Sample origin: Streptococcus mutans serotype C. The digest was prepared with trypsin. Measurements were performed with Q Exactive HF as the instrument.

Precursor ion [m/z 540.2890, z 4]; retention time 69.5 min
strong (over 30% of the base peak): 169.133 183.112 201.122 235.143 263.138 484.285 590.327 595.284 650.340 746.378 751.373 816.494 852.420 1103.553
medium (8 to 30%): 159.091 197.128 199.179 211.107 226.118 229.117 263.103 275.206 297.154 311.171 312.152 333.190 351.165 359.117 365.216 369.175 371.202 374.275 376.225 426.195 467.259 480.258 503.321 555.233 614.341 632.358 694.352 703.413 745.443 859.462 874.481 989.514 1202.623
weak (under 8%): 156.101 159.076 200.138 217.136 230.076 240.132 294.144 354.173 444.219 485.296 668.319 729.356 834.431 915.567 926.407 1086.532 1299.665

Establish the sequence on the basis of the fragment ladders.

Precursor neutral mass is 2157.127 Da (m/z 540.2890, charge state 4+).

Start at 19.018 (water plus a proton) and follow the y series from the C-terminus:
y2 275.206: +256.188 = a mass that would fit K + K
y3 374.275: +99.069 = V
y4 503.321: +129.046 = E
y5 632.358: +129.037 = E
y6 745.443: +113.085 = L/I
y7 874.481: +129.038 = E
y8 989.514: +115.033 = D
y9 1103.553: +114.039 = N
y10 1202.623: +99.070 = V
y11 1299.665: +97.042 = P
From: last y ion; to: whole peptide (MH+); difference: 858.47 = an unread stretch

The b-ion series, read from the N-terminus, with a start of 1.007 (one proton):
b? 371.202: +370.195 = an unread stretch
b? 484.285: +113.083 = L/I
b? 746.378: +262.093 = tentatively D + F, or M + M, order unknown
b? 859.462: +113.084 = L/I

These singly charged ions give only part of the sequence: [gap 370.195]L[gap 262.093]LPVNDELEEV[gap 256.188]. L is written for L/I.

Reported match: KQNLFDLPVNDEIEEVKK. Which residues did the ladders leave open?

The gap of 370.195 is KQN, calculated 370.196.
The gap of 262.093 is FD, calculated 262.095.
The gap of 256.188 is KK, calculated 256.190.
Calculated mass 2157.132 Da; observed 2157.127 Da.

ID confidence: 0.99
Identified fragments:
* 240.132 = b2-NH3
* 275.206 = y2
* 311.171 = int PVN
* 354.173 = b3-NH3
* 359.117 = int NDE
* 371.202 = b3
* 374.275 = y3
* 426.195 = int PVND
* 467.259 = b4-NH3
* 484.285 = b4
* 503.321 = y4
* 614.341 = y5-H2O
* 632.358 = y5
* 650.340 = y11 2+
* 668.319 = int PVNDEI
* 729.356 = b6-NH3
* 745.443 = y6
* 746.378 = b6
* 859.462 = b7
* 874.481 = y7
* 989.514 = y8
* 1086.532 = y9-NH3
* 1103.553 = y9
* 1202.623 = y10
* 1299.665 = y11
Likely also present: EVTGVDFWK, 2+, precursor 540.77. Ions: b2 229.117, y2 333.190, y3 480.258, y4 595.284, y5 694.352, y6 751.373, y7 852.420